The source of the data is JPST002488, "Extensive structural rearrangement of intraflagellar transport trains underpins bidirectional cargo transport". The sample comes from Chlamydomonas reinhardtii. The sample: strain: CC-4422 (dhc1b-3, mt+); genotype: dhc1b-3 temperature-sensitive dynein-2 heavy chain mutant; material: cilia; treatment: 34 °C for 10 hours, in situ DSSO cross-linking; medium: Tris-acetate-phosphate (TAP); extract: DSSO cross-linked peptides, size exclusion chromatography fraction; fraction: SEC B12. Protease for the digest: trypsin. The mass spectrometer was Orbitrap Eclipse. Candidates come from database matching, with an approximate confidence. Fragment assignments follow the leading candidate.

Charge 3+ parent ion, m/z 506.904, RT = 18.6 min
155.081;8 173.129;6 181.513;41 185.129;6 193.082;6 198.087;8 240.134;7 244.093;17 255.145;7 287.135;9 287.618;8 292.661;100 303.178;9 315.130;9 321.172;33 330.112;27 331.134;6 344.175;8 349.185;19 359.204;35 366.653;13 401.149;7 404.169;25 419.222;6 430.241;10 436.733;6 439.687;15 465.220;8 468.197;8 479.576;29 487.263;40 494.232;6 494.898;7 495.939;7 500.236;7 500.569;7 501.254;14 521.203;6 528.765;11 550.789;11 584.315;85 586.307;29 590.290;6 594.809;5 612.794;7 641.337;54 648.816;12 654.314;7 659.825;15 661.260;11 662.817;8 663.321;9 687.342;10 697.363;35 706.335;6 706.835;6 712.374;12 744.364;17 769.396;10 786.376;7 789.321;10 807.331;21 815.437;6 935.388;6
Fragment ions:
* 155.08 = int. GP
* 287.14 = b3
* 292.66 = y6(2+)
* 321.17 = y7(2+)
* 359.20 = y3
* 430.24 = y4
* 487.26 = y5
* 521.20 = b5
* 584.32 = y6
* 641.34 = y7
* 661.26 = b7-H2O
* 712.37 = y8
* 769.40 = y9
* 789.32 = b9-H2O
* 807.33 = b9
* 935.39 = b11
Assignment: QASM(+15.99)SASAGAGPGAPSR
Certainty: very high
Lower-ranked matches: none close
PTMs: oxidation on M4; Bonds covered: 9 of 16; Neutral mass: 1517.690 Da; Stretches of unproven order: Q1-S3, M4-S5, A6-A8, P15-R17